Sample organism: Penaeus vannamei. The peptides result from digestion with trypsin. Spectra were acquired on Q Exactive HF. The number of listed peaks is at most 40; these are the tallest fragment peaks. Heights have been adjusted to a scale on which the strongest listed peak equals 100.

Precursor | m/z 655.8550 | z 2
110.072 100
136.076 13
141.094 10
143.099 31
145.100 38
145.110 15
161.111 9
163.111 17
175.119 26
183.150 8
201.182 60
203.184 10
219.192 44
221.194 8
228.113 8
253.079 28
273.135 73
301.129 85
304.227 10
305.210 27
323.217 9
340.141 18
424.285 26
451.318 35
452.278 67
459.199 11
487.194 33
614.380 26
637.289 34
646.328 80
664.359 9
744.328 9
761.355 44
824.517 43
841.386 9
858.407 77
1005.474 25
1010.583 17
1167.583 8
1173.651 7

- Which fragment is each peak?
  110.072 immonium H, 136.076 immonium Y, 273.135 a2, 301.129 b2, 305.210 intact tag, 340.141 b3-H2O, 451.318 y1, 459.199 a4, 487.194 b4, 614.380 y2, 824.517 y4, 1010.583 y6, 1173.651 y7

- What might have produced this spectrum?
  1. HYGEPIYK[iTRAQ8plex]: very high

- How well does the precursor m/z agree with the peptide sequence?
  The calculated m/z comes out at 655.8559, for an error of -1.4 ppm.

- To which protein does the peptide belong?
  NADH dehydrogenase [ubiquinone] 1 alpha subcomplex subunit 13 (C7M84_015116, A0A423SRJ6), residues 107 to 114 (shared; other genes: 1).

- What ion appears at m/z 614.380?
  At m/z 614.380 the ion is y2, which denotes the last 2 residues (YK), charge 1+.